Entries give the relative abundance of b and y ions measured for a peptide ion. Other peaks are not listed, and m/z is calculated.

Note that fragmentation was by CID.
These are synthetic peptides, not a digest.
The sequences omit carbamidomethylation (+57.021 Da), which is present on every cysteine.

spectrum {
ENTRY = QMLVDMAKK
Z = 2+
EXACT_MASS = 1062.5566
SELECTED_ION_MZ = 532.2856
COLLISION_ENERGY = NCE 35
239.146   3 = y4 2+; 260.106   20 = b2; 275.208   8 = y2
346.194   9 = y6 2+; 346.245   9 = y3; 373.190   20 = b3
402.736   14 = y7 2+; 459.233   26 = b8 2+; 468.256   100 = y8 2+
472.259   21 = b4; 477.285   59 = y4; 587.286   16 = b5
592.312   43 = y5; 691.381   40 = y6; 718.326   6 = b6
789.363   13 = b7; 804.465   58 = y7; 917.458   43 = b8
935.505   29 = y8
}

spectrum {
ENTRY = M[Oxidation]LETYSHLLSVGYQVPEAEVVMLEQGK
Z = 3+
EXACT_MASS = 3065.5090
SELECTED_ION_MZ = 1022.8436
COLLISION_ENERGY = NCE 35
332.193   2 = y3; 353.184   1 = y6 2+; 390.169   1 = b3
439.689   1 = b7 2+; 452.252   1 = y8 2+; 461.235   8 = y4
491.217   1 = b4; 496.231   1 = b8 2+; 552.292   1 = y10 2+
552.773   1 = b9 2+; 574.320   6 = y5; 596.289   1 = b10 2+
645.824   1 = b11 2+; 654.280   1 = b5; 665.340   29 = y12 2+
674.334   6 = b12 2+; 705.360   11 = y6; 714.874   6 = y13 2+
755.866   2 = b13 2+; 778.903   3 = y14 2+; 804.428   13 = y7
869.429   79 = b15 2+; 903.497   6 = y8; 917.956   1 = b16 2+
981.996   11 = y18 2+; 982.477   11 = b17 2+; 991.455   6 = b8
1032.539   5 = y9; 1038.538   1 = y19 2+; 1082.517   2 = b19 2+
1095.080   1 = y20 2+; 1103.577   6 = y10; 1104.539   20 = b9
1163.609   1 = y21 2+; 1191.571   5 = b10; 1207.125   1 = y22 2+
1232.619   2 = y11; 1288.657   1 = y23 2+; 1290.640   21 = b11
1329.672   100 = y12; 1347.661   13 = b12; 1403.702   1 = y25 2+
1428.740   10 = y13; 1460.244   1 = y26 2+; 1510.725   4 = b13
1556.799   3 = y14; 1638.783   2 = b14; 1719.862   1 = y15
1737.852   12 = b15; 1776.884   3 = y16; 1875.952   1 = y17
1962.984   1 = y18
}

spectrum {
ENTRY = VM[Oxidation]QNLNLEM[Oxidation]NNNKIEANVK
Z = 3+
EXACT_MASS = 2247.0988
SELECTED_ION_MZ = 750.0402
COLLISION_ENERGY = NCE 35
246.181   1 = y2; 247.111   4 = b2; 337.198   1 = y6 2+
360.224   1 = y3; 375.170   2 = b3; 401.245   1 = y7 2+
431.261   2 = y4; 458.267   1 = y8 2+; 489.213   3 = b4
515.288   1 = y9 2+; 560.304   3 = y5; 572.309   3 = y10 2+
602.297   5 = b5; 645.827   5 = y11 2+; 673.388   3 = y6
710.348   13 = y12 2+; 716.340   2 = b6; 766.891   5 = y13 2+
788.366   1 = b13 2+; 801.483   1 = y7; 823.912   37 = y14 2+
829.424   2 = b7; 844.908   1 = b14 2+; 880.454   19 = y15 2+
909.430   1 = b15 2+; 915.526   1 = y8; 937.475   31 = y16 2+
944.948   1 = b16 2+; 958.466   1 = b8; 1001.505   100 = y17 2+
1001.970   100 = b17 2+; 1029.569   1 = y9; 1051.504   2 = b18 2+
1075.022   1 = y18 2+; 1105.502   1 = b9; 1143.612   1 = y10
1219.545   1 = b10; 1290.647   1 = y11; 1333.588   1 = b11
1419.690   1 = y12; 1447.630   1 = b12; 1532.774   1 = y13
1575.725   1 = b13; 1646.817   1 = y14
}

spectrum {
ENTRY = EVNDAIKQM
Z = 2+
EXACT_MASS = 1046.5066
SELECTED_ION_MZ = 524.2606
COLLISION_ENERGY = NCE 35
150.058   2 = y1; 229.118   3 = b2; 260.152   14 = y4 2+
278.117   16 = y2; 343.161   2 = b3; 353.184   2 = y6 2+
385.706   1 = b7 2+; 406.212   100 = y3; 410.205   5 = y7 2+
449.735   23 = b8 2+; 458.188   6 = b4; 459.739   10 = y8 2+
519.296   1 = y4; 529.225   1 = b5; 590.333   7 = y5
642.309   24 = b6; 705.360   5 = y6; 770.404   10 = b7
819.403   14 = y7; 898.463   13 = b8; 918.471   10 = y8
}

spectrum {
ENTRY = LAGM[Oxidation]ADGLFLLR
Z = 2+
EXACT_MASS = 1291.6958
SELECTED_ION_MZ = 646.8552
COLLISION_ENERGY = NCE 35
185.128   2 = b2; 242.150   7 = b3; 288.203   28 = y2
359.734   1 = y6 2+; 389.185   22 = b4; 401.287   48 = y3
417.248   1 = y7 2+; 452.766   1 = y8 2+; 460.222   14 = b5
526.284   13 = y9 2+; 548.355   85 = y4; 554.795   79 = y10 2+
575.249   28 = b6; 590.313   32 = y11 2+; 632.271   6 = b7
661.440   13 = y5; 718.461   68 = y6; 745.355   23 = b8
833.488   77 = y7; 892.423   16 = b9; 904.525   100 = y8
1005.507   15 = b10; 1051.560   8 = y9; 1108.582   43 = y10
1118.591   17 = b11; 1179.619   5 = y11
}

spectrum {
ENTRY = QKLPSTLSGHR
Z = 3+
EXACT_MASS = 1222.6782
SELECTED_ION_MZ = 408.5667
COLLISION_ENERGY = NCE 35
129.084   4 = b2 2+; 156.593   1 = y2 2+; 175.119   6 = y1
185.103   3 = y3 2+; 228.619   21 = y4 2+; 234.152   1 = b4 2+
257.161   1 = b2; 277.668   1 = b5 2+; 285.161   22 = y5 2+
312.178   7 = y2; 328.192   2 = b6 2+; 335.685   11 = y6 2+
369.199   38 = y3; 370.245   11 = b3; 379.201   5 = y7 2+
384.734   14 = b7 2+; 427.728   32 = y8 2+; 428.250   32 = b8 2+
456.231   100 = y4; 467.298   1 = b4; 484.270   37 = y9 2+
525.291   4 = b10 2+; 548.317   4 = y10 2+; 554.330   4 = b5
569.315   14 = y5; 655.377   3 = b6; 670.363   2 = y6
757.395   1 = y7; 768.461   1 = b7; 854.448   1 = y8
855.493   1 = b8
}

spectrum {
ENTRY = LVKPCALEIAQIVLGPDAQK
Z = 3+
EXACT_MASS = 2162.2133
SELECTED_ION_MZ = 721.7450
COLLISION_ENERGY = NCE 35
213.160   1 = b2; 231.121   1 = y4 2+; 275.171   1 = y2
279.648   1 = y5 2+; 335.191   1 = b6 2+; 341.255   1 = b3
346.208   2 = y3; 391.733   1 = b7 2+; 414.235   1 = y8 2+
438.307   1 = b4; 456.255   1 = b8 2+; 461.235   1 = y4
470.777   1 = y9 2+; 548.315   5 = b10 2+; 558.288   29 = y5
570.325   4 = y11 2+; 598.338   4 = b5; 612.344   8 = b11 2+
615.310   100 = y6; 668.886   23 = b12 2+; 669.375   23 = b6
691.388   2 = y13 2+; 718.421   1 = b13 2+; 728.394   10 = y7
747.930   3 = y14 2+; 782.459   2 = b7; 783.448   2 = y15 2+
827.462   16 = y8; 863.464   2 = y16 2+; 909.513   3 = b17 2+
911.502   4 = b8; 940.546   4 = y9; 945.032   6 = b18 2+
976.038   1 = y18 2+; 1024.586   2 = b9; 1025.572   2 = y19 2+
1068.605   2 = y10; 1095.623   3 = b10; 1139.642   1 = y11
1223.682   1 = b11; 1252.726   1 = y12; 1336.766   1 = b12
1381.769   1 = y13; 1435.834   1 = b13; 1494.853   1 = y14
1548.918   1 = b14
}